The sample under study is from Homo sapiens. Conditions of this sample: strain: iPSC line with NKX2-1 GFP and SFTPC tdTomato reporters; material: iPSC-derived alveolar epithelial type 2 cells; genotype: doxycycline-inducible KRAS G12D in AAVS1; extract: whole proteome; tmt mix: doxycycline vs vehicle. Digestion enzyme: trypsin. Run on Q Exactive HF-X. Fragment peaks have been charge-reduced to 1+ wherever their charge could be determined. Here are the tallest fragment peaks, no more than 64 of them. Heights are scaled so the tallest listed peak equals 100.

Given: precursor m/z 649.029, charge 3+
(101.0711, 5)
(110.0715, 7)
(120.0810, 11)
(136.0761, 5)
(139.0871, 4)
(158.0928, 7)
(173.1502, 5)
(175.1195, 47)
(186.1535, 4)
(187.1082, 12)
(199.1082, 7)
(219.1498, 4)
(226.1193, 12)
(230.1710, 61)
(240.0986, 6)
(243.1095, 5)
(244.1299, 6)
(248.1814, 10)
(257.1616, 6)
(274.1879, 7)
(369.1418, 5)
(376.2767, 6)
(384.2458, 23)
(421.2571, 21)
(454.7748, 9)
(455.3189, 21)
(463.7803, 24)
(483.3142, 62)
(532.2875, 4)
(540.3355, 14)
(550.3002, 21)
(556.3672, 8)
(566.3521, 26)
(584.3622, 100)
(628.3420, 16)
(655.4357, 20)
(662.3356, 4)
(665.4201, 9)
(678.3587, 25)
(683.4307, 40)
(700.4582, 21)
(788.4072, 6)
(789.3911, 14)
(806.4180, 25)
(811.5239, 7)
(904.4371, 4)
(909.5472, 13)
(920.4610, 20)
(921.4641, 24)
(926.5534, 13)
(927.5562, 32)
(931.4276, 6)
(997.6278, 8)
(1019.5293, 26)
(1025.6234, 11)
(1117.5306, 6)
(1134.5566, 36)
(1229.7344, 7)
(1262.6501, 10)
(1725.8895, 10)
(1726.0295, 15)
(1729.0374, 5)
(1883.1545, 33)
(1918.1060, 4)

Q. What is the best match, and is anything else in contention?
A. PGVTVK[TMT6plex]DVNQQEFVR, probability 0.99

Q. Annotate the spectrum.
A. y1 +R (175.1195), y2 +V (274.1879), y3 +F (421.2571), y4 +E (550.3002), y5 +Q (678.3587), y6 +Q (806.4180), y7 +N (920.4610), y8 +V (1019.5293), y9 +D (1134.5566), b6 (811.5239), b7 +D (926.5534), b7^2 (463.7803), b8 +V (1025.6234), y1-17 (158.0928), y2-17 (257.1616), y4-18 (532.2875), y6-18 (788.4072), y6-17 (789.3911), y9-17 (1117.5306), b7-18^2 (454.7748), a8 (997.6278), imm(Q) (101.0711), imm(F) (120.0810), whole tag (230.1710)